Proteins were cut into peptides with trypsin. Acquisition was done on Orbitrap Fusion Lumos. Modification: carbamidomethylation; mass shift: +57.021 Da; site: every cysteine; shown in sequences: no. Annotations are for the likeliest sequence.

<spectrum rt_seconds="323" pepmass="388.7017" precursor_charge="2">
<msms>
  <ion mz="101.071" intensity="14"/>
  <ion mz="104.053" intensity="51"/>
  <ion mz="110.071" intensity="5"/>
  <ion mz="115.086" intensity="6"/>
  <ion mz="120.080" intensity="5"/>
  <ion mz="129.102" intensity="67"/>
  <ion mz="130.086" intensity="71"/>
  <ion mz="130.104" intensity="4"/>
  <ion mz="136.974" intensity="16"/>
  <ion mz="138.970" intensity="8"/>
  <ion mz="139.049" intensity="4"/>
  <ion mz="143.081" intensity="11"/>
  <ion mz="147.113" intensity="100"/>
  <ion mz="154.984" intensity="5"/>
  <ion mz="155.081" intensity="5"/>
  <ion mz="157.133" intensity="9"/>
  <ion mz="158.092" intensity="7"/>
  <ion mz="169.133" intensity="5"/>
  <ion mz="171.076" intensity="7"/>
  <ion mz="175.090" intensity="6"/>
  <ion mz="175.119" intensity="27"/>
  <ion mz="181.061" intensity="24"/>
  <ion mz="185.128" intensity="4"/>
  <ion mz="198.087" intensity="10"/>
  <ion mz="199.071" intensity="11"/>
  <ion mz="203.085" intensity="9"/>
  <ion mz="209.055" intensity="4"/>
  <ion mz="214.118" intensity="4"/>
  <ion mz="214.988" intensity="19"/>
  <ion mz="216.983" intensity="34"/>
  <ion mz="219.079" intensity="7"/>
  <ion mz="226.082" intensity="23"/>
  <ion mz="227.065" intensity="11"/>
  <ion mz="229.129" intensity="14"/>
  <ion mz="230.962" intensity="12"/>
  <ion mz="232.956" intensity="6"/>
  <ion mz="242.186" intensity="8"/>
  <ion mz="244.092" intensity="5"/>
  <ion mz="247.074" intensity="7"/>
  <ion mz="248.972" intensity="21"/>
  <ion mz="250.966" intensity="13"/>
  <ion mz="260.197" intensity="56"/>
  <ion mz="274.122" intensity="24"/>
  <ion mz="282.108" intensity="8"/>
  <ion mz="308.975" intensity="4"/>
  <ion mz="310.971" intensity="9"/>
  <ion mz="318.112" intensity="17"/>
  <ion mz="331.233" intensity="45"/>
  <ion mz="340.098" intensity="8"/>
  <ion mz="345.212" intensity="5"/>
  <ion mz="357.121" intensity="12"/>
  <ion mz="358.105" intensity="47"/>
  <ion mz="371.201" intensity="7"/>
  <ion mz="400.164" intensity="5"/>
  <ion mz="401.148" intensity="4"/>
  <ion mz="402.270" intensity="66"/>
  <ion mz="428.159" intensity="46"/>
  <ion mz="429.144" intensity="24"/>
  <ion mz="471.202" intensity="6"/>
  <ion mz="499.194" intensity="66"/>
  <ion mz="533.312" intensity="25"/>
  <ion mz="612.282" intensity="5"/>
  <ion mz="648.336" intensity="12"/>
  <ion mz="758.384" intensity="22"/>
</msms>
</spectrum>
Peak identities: 101.071 a1 | 104.053 imm M | 115.086 internal AA-CO | 129.102 y1-H2O | 130.086 y1-NH3 | 130.104 y1-H2O isotope | 143.081 internal AA | 147.113 y1 | 157.133 internal AL-CO | 175.090 internal MA-CO | 185.128 internal AL | 203.085 internal MA | 219.079 internal DM-CO | 226.082 b2-H2O | 227.065 b2-NH3 | 242.186 y2-H2O | 244.092 b2 | 247.074 internal DM | 260.197 y2 | 274.122 internal MAA | 318.112 internal DMA | 331.233 y3 | 357.121 b3-H2O | 358.105 b3-NH3 | 402.270 y4 | 428.159 b4-H2O | 429.144 b4-NH3 | 499.194 b5-H2O | 533.312 y5 | 612.282 b6-H2O | 648.336 y6
Candidate: QDMAALK
Chance of being right: 0.99
Monoisotopic mass: 775.3898 Da
Precursor mass error: -1.3 ppm
Precursor neutral mass: 775.389 Da